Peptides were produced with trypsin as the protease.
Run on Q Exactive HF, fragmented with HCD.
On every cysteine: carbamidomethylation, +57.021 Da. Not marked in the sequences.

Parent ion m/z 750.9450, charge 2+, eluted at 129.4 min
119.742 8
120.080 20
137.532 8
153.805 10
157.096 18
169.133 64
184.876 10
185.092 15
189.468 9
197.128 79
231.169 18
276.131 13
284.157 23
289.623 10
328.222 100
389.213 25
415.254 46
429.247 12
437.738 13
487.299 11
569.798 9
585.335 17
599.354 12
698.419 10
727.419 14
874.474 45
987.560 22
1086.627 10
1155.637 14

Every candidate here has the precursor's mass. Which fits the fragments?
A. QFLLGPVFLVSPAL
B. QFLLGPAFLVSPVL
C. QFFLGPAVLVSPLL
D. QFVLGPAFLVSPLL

B.

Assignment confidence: 0.99
Annotated peaks:
120.080 → imm F
157.096 → int. SP-CO
169.133 → int. PV-CO
185.092 → int. SP
197.128 → int. PV
231.169 → y_2
276.131 → b_2
284.157 → int. VSP
328.222 → y_3
389.213 → b_3
415.254 → y_4
429.247 → int. PAFL
727.419 → b_7
874.474 → b_8
987.560 → b_9
1086.627 → b_10
1155.637 → b_11-H2O